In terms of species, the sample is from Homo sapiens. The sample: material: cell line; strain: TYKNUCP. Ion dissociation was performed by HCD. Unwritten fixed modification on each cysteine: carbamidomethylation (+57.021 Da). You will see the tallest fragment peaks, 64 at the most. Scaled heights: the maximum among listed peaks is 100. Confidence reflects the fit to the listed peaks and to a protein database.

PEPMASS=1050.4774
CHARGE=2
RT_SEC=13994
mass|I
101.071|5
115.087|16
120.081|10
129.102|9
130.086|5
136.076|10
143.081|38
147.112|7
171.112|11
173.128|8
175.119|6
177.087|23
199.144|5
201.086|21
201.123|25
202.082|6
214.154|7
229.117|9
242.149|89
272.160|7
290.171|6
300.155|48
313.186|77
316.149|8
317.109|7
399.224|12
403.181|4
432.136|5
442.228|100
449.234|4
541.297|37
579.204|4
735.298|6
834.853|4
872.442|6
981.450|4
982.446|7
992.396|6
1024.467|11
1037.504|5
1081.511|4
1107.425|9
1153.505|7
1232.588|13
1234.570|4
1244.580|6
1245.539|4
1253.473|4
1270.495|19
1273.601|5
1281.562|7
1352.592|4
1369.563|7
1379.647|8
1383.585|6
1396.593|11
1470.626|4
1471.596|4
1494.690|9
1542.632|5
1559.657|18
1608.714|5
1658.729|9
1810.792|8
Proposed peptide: (+43.01)-VVAEVYDQERFDNSDLSA (99%)
Precursor error: -1.9 ppm; Backbone bonds with an ion: 15 of 17; Neutral mass: 2098.940 Da; Order not fixed by the main ion series: S14-D15, S17-A18
Explained peaks: 101.071 (immonium Q) | 115.087 (a(1)) | 120.081 (immonium F) | 136.076 (immonium Y) | 143.081 (b(1)) | 171.112 (int(VA)) | 173.128 (int(LS-CO)) | 177.087 (y(2)) | 201.086 (int(AE)) | 201.123 (int(LS)) | 202.082 (int(NS)) | 214.154 (a(2)) | 229.117 (int(EV)) | 242.149 (b(2)) | 272.160 (y(3)-H2O) | 290.171 (y(3)) | 300.155 (int(VAE)) | 313.186 (b(3)) | 316.149 (int(SDL)) | 317.109 (int(DNS)) | 399.224 (int(VAEV)) | 403.181 (int(SDLS)) | 432.136 (int(DNSD)) | 442.228 (b(4)) | 541.297 (b(5)) | 1024.467 (y(9)) | 1153.505 (y(10)) | 1232.588 (b(10)) | 1281.562 (y(11)) | 1379.647 (b(11)) | 1396.593 (y(12)) | 1494.690 (b(12)) | 1542.632 (y(13)-NH3) | 1559.657 (y(13)) | 1608.714 (b(13)) | 1658.729 (y(14)) | 1810.792 (b(15))